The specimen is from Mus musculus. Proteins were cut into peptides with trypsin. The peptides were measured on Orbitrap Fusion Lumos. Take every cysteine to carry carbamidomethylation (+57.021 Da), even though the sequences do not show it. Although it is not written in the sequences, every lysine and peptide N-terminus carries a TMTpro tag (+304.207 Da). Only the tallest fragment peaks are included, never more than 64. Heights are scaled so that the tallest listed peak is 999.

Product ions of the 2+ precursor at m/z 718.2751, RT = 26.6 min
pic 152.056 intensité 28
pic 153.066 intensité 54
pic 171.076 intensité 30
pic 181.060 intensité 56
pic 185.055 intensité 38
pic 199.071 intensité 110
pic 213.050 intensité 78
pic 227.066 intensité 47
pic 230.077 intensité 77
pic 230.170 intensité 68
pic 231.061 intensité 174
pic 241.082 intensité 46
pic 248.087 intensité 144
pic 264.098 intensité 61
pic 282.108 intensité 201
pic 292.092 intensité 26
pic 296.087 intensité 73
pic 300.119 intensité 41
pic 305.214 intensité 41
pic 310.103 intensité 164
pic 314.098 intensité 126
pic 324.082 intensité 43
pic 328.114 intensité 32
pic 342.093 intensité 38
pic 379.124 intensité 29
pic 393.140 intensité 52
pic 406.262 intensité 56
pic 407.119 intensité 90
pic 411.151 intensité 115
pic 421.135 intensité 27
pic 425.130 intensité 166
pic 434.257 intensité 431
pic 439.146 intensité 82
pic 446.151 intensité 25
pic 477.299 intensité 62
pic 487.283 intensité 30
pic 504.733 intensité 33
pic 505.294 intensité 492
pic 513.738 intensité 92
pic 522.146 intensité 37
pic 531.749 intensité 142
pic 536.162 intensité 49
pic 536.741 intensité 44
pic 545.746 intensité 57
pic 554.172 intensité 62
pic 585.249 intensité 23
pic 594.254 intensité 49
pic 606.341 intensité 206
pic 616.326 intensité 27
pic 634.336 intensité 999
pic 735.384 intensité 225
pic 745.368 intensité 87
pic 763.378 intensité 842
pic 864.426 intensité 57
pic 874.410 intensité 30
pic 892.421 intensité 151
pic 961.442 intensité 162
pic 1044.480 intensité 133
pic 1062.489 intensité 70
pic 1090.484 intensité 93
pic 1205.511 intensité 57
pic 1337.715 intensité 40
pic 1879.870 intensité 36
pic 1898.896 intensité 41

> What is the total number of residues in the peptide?
It contains 9 residues.

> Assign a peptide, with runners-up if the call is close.
- EAEEES(+79.97)EDN (confident)

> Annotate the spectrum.
230.077  y2-H2O
231.061  y2-NH3
248.087  y2
305.214  whole tag
406.262  a1
434.257  b1
446.151  y4-H3PO4
477.299  a2
487.283  b2-H2O
505.294  b2
606.341  a3
616.326  b3-H2O
634.336  b3
735.384  a4
745.368  b4-H2O
763.378  b4
864.426  a5
874.410  b5-H2O
892.421  b5
961.442  b6-H3PO4
1090.484  b7-H3PO4
1205.511  b8-H3PO4

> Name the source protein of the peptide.
Eukaryotic translation initiation factor 4 gamma 3 (Eif4g3, Q80XI3), residues 1571 to 1579.

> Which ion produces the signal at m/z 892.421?
The identity of the m/z 892.421 peak is b5: the first 5 residues (EAEEE), charge 1+.

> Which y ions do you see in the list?
y2.